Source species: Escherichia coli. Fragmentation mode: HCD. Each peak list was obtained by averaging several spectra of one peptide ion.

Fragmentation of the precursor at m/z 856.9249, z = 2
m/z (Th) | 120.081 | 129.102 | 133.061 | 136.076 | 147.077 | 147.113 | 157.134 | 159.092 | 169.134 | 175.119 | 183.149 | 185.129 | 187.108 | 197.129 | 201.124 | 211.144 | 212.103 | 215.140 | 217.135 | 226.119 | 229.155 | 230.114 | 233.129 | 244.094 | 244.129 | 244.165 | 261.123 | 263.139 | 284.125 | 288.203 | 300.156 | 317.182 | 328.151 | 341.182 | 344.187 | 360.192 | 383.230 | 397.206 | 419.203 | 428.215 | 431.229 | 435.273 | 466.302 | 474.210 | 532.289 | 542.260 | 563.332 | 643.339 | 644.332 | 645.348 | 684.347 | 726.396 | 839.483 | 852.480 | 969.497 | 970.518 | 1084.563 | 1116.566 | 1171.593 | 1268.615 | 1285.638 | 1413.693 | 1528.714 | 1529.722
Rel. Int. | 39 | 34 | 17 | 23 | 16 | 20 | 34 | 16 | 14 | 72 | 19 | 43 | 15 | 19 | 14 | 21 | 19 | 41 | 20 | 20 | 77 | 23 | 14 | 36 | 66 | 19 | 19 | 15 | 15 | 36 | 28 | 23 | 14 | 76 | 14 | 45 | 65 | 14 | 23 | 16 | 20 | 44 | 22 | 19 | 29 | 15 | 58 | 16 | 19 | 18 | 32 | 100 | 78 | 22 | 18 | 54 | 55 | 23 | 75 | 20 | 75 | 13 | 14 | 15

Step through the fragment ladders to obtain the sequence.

Precursor record: m/z 856.9249 | charge 2+ | neutral mass 1711.835 Da.

y series | from C-terminus | start H2O + H+ (19.018):
y1 175.119: +156.101 = R
y2 288.203: +113.084 = L/I
y3 435.273: +147.070 = F
y4 563.332: +128.059 = Q
y5 726.396: +163.064 = Y
y6 839.483: +113.087 = L/I
y7 970.518: +131.035 = M
y8 1084.563: +114.045 = N
y9 1171.593: +87.030 = S
y10 1285.638: +114.045 = N
y11 1413.693: +128.055 = Q
y12 1528.714: +115.021 = D
Mass difference, last y ion to MH+: 184.13 = a mass that would fit A + L/I

The b ions, taken from the N-terminus, build up from a proton (1.007):
b2 185.129: +184.122 = a mass that would fit A + L/I
b3 300.156: +115.027 = D
b4 428.215: +128.059 = Q
b5 542.260: +114.045 = N

These singly charged ions give only part of the sequence: [184.122 Da]DQNSNMLYQFLR. I and L are not distinguished.

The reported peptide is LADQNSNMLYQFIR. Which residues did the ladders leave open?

The gap of 184.122 is LA, calculated 184.121.
Peptide mass: 1711.835 Da (calculated).

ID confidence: almost certain
Assignments:
- imm F, 120.081
- imm Y, 136.076
- a2, 157.134
- y1, 175.119
- b2, 185.129
- internal DQ, 244.094
- y2, 288.203
- b3, 300.156
- b4, 428.215
- y3, 435.273
- b5, 542.260
- y4, 563.332
- y5, 726.396
- y6, 839.483
- y7, 970.518
- y8, 1084.563
- y9, 1171.593
- y10-NH3, 1268.615
- y10, 1285.638
- y11, 1413.693
- y12, 1528.714
- y12 iso1, 1529.722